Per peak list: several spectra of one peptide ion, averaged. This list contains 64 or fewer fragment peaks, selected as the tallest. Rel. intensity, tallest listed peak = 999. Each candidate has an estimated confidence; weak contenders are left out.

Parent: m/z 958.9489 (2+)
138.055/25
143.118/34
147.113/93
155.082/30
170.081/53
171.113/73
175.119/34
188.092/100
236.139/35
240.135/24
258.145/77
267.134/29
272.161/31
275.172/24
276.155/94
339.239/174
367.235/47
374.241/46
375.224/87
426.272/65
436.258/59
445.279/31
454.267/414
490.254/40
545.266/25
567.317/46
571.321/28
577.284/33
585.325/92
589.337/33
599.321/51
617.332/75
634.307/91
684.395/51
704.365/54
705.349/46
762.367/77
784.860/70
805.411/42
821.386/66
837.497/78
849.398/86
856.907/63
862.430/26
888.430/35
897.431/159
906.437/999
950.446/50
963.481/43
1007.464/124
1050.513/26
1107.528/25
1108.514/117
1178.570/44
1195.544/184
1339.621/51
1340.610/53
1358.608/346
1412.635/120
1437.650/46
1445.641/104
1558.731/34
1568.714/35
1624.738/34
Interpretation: VAM[Carbamidomethyl]LSYSTGTSGAGSDVEK (98%)
Molecular formula: C79H129N21O32S
Theoretical neutral mass: 1915.8833 Da
Intensity explained: 34%
Bond coverage: 17 of 18
From protein: Phosphate acetyltransferase (pta, P0A9M8)
Residues whose order the peaks leave open: V1-A2
Fragment matches:
mz,ion
143.118,a2
147.113,y1
171.113,b2
258.145,y2-H2O
276.155,y2
375.224,y3
490.254,y4
577.284,y5
634.307,y6
705.349,y7
762.367,y8
849.398,y9
950.446,y10
1007.464,y11
1108.514,y12
1195.544,y13
1340.610,b14
1358.608,y14
1445.641,y15
1558.731,y16

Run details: The biological source of the sample is Escherichia coli. Precursors were fragmented using HCD.